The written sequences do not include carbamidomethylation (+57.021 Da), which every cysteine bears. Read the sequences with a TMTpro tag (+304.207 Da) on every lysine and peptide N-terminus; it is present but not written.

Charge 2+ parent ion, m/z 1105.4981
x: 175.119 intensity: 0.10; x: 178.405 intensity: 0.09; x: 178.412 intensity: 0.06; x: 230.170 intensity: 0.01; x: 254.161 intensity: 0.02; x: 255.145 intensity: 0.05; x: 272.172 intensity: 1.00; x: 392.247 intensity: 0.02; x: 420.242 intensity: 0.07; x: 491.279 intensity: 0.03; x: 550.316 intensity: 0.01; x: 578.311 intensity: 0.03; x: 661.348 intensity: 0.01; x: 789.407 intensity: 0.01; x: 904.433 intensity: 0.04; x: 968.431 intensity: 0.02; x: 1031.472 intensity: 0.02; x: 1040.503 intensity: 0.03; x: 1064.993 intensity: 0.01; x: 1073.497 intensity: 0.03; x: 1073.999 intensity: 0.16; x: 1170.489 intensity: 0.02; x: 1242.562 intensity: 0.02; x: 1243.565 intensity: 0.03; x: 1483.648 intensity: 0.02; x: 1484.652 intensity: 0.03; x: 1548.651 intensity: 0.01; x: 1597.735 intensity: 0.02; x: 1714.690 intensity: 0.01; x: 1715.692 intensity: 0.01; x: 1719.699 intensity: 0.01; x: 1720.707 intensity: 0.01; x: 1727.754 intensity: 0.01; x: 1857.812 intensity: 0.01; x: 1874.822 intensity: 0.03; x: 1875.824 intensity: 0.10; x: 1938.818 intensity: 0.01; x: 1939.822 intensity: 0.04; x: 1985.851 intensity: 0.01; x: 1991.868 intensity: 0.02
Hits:
1. DASM[+15.9949]QDSDTFEIYDPR - 0.90
Modified residues: oxidation on M4
Calculated mass: 2208.9806 Da
Precursor error: +0.5 ppm
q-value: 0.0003
Protein: Spliceosome-associated protein CWC27 homolog (CWC27, Q6UX04)
Neutral mass: 2208.982 Da
Marked peaks: 175.119: y1+, 272.172: y2+, 1040.503: y8+, 1242.562: y10+, 420.242: b1+, 491.279: b2+, 578.311: b3+, 968.431: b6+, 1170.489: b8+, 1938.818: b14+, 254.161: y2-H2O+, 255.145: y2-NH3+, 661.348: b4-CH4SO+, 789.407: b5-CH4SO+, 904.433: b6-CH4SO+, 1483.648: b11-CH4SO+, 1874.822: b14-CH4SO+, 392.247: a1+, 550.316: a3+, 1073.497: p-CH4SO++, 1243.565: y10+ 13C, 1484.652: b11-CH4SO+ 13C

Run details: Biological source: Homo sapiens. Conditions of this sample: strain: HCT116; material: cell lysate; extract: soluble fraction after 48-58 °C heat gradient; multiplexed treatments: water control, O-acetyl-ADP-ribose, ADP-ribose, nicotinamide, NAD, AMP (1 mM each). Cleavage enzyme: trypsin. Peptides were fragmented with HCD and the spectra were recorded on Orbitrap Fusion Lumos.